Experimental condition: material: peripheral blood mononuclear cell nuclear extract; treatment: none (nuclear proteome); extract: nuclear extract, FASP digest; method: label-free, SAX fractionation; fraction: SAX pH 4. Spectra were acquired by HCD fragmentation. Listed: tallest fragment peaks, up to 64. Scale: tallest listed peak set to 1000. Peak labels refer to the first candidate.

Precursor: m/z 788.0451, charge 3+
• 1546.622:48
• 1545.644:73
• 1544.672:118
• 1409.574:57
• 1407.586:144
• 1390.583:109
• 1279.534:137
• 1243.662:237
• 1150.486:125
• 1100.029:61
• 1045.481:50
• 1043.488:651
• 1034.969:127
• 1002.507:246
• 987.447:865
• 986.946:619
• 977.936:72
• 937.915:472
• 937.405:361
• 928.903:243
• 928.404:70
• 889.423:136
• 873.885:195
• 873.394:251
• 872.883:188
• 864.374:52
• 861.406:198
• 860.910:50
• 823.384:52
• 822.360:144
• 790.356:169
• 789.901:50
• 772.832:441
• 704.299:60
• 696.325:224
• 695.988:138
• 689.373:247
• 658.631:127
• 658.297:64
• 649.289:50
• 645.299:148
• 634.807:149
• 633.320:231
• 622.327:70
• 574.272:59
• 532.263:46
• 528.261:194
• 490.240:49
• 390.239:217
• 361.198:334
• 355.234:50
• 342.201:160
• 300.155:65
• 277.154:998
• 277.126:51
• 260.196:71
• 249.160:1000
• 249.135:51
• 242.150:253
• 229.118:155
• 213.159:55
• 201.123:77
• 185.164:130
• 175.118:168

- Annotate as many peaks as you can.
  175.118 = y1+ +R, 361.198 = y2+ +W, 490.240 = y3+ +E, 689.373 = y5+ +KA, 861.406 = y7+ +GD, 1150.486 = y9+ +C(cam)E, 1279.534 = y10+ +E, 1407.586 = y11+ +Q, 704.299 = y11++, 1544.672 = y12+ +H, 772.832 = y12++, 822.360 = y13++ +V, 872.883 = y14++ +T, 937.405 = y15++ +E, 986.946 = y16++ +V, 658.297 = y16+++, 1043.488 = y17++ +I, 695.988 = y17+++, 1100.029 = y18++ +L, 277.154 = b2+ +YL, 390.239 = b3+ +I, 1390.583 = y11-NH3+, 864.374 = y14-NH3++, 928.404 = y15-H2O++, 928.903 = y15-NH3++, 977.936 = y16-H2O++, 1034.969 = y17-NH3++, 249.160 = a2+, 185.164 = int IV-CO, 201.123 = int TV, 213.159 = int IV, 229.118 = int VE, 342.201 = int IVE, 658.631 = y16+++ M+1, 696.325 = y17+++ M+1, 937.915 = y15++ M+1, 987.447 = y16++ M+1

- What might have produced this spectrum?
  YLIVETVHQEC(cam)EGDKAEWR
Posterior probability: 99%